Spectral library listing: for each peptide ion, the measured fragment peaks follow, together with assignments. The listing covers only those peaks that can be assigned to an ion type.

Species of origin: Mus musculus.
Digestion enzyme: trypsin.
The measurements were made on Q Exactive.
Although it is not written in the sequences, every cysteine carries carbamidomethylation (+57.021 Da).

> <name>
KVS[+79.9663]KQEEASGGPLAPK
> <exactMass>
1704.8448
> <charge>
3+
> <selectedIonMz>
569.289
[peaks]
129.102 (592) "y1-H2O"
130.086 (85) "y1-NH3"
147.113 (175) "y1"
211.144 (109) "b2-NH3"
226.155 (238) "y2-H2O"
228.171 (301) "b2"
231.098 (19) "int(EE-CO)"
241.082 (65) "int(EE-H2O)"
244.166 (999) "y2"
258.108 (32) "int(QE)"
259.093 (23) "int(EE)"
263.175 (26) "y5 2+"
268.167 (22) "int(GPL)"
282.181 (31) "int(PLA)"
291.682 (35) "y6 2+"
297.192 (137) "b3-H3PO4"
315.202 (259) "y3"
325.186 (23) "int(GGPL)"
525.340 (130) "y5"
542.274 (27) "b11-H3PO4 2+"
582.362 (150) "y6"
639.383 (354) "y7"
647.342 (25) "b13-H3PO4 2+"
682.394 (41) "b6-H3PO4"
726.413 (427) "y8"
779.446 (22) "y9-H2O"
797.451 (271) "y9"
811.433 (70) "b7-H3PO4"
926.491 (91) "y10"
1083.543 (21) "b11-H3PO4"
$$$$
Reliability: 99%

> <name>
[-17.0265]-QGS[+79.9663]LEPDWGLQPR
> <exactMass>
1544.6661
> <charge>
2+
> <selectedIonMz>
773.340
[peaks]
159.092 (64) "imm. W"
175.119 (97) "y1"
185.092 (19) "int(PD-CO)"
213.087 (98) "int(PD)"
215.137 (13) "int(LE-CO)"
238.083 (59) "b3-H3PO4"
243.135 (50) "int(LE)"
255.145 (70) "y2-NH3"
272.172 (352) "y2"
336.060 (136) "b3"
351.166 (499) "b4-H3PO4"
357.193 (14) "int(WGL)"
382.219 (16) "y3-H2O"
399.166 (58) "int(PDW)"
400.230 (141) "y3"
456.189 (46) "int(PDWG)"
480.208 (66) "b5-H3PO4"
484.752 (17) "y8 2+"
485.251 (18) "int(WGLQ)"
513.315 (18) "y4"
569.272 (21) "int(PDWGL)"
570.337 (304) "y5"
697.333 (69) "int(PDWGLQ)"
756.415 (584) "y6"
871.440 (53) "y7"
951.475 (21) "y8-NH3"
968.494 (999) "y8"
1097.534 (34) "y9"
$$$$
Reliability: 99%